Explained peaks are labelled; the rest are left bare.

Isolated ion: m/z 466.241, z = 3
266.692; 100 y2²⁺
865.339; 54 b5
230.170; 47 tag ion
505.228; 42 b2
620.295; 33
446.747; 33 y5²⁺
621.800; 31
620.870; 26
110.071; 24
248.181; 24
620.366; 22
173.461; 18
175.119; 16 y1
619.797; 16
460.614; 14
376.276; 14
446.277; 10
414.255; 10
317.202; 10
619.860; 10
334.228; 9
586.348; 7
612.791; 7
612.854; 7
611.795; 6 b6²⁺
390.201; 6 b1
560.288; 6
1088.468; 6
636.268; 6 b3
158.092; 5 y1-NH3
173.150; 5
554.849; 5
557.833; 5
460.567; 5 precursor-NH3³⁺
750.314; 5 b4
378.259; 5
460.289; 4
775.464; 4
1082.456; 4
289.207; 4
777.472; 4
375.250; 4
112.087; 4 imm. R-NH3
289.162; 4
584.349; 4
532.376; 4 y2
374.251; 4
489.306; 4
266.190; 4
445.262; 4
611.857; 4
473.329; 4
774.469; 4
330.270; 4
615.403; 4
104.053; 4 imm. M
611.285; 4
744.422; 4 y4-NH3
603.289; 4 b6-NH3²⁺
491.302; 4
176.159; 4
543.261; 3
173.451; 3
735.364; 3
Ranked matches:
- (+229.16)-C(+57.02)DMNDK(+229.16)R	very strong
Modified residues: a TMT 6/10/11-plex tag on the N-terminus, carbamidomethylation on C1 and a TMT 6/10/11-plex tag on K6 | Formula: C50[13C]8H99N15[15N]2O18S2 | Bond coverage: 6 of 6 | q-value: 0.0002 | From protein: Ras-related protein Rab-8B (RAB8B, Q92930) | Residues: 123-129 | Organism: Homo sapiens | Precursor neutral mass: 1395.701 Da | Stretches of unproven order: none

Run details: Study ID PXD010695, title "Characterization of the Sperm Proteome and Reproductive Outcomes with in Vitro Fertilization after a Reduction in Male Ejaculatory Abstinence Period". The sample material stems from Homo sapiens. Sample conditions: material: sperm from semen; clinical group: normal. Peptides were generated by digestion with trypsin. Fragmentation by HCD; spectra measured on Orbitrap Fusion.